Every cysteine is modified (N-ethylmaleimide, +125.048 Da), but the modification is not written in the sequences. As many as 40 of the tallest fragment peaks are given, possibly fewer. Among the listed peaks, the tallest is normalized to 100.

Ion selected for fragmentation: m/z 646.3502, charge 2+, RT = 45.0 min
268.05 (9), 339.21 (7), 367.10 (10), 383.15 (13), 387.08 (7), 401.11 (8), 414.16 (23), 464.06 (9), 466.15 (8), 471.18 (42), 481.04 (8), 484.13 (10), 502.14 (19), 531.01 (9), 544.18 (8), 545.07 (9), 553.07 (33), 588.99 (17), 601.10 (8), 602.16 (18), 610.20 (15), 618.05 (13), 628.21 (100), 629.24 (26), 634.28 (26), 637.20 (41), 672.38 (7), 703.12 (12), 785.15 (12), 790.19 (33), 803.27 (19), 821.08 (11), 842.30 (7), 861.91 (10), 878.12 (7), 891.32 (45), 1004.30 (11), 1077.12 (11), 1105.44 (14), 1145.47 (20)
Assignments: 414.16 y4 | 471.18 y5 +G | 602.16 y6 +M | 703.12 y7 +T | 790.19 y8 +S | 891.32 y9 +T | 1004.30 y10 +L | 1105.44 y11 +T | 553.07 y11++ | 401.11 b4 | 502.14 b5 +T | 878.12 b9 | 1145.47 b12 +PGI | 544.18 y11-H2O++ | 383.15 b4-H2O | 484.13 b5-H2O | 672.38 b7-H2O | 803.27 b8-H2O | 637.20 precursor-H2O++
Rank 1: SVTLTSTMGPGIK 0.99
Formula: C55H98N14O19S | Bonds covered: 9 of 12 | Order not fixed by the main ion series: S1-V2, P10-I12

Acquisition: Digestion was done with trypsin. Precursors were fragmented using CID; instrument: Orbitrap Fusion Lumos. Fragment m/z values are accurate only to about 0.5.